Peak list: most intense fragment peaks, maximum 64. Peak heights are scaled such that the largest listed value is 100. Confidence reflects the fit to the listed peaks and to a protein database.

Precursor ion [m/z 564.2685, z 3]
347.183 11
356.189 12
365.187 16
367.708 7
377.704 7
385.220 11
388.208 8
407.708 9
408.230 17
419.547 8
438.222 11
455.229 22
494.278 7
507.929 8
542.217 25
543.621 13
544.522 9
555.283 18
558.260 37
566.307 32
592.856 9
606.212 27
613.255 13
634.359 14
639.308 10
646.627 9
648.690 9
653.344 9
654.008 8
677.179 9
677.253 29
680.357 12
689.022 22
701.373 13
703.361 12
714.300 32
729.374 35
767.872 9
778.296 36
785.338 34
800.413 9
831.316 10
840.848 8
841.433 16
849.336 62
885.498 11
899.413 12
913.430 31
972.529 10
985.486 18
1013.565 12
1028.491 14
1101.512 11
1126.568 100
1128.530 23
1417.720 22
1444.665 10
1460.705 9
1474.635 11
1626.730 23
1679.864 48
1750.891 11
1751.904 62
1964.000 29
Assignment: RHGSKYLATASTM[+15.9949]DH, 99%
Formula: C70H111N23O24S; Theoretical neutral mass: 1689.7893 Da; Error: -3.3 ppm; Intensity explained: 35%; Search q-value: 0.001; Protein's organism: Rattus norvegicus; Order taken from the database: R1-S4, S11-H15
Annotated peaks: b6-H2O 2+ 356.189 | b6 2+ 365.187 | b4 438.222 | y5-CH4SO 542.217 | parent-H2O 3+ 558.260 | b5 566.307 | y5 606.212 | y6-CH4SO 613.255 | y6 677.253 | a6 701.373 | y7-CH4SO 714.300 | b6 729.374 | y7 778.296 | y8-CH4SO 785.338 | y8-H2O 831.316 | y8 849.336

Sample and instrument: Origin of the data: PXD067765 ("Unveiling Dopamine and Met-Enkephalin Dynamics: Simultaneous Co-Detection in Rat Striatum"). Sample: Rattus norvegicus. Conditions of this sample: material: striatal slice releasate; extract: C18 microbead capture. No protease was used to prepare these peptides. MS/MS acquired on timsTOF Pro 2.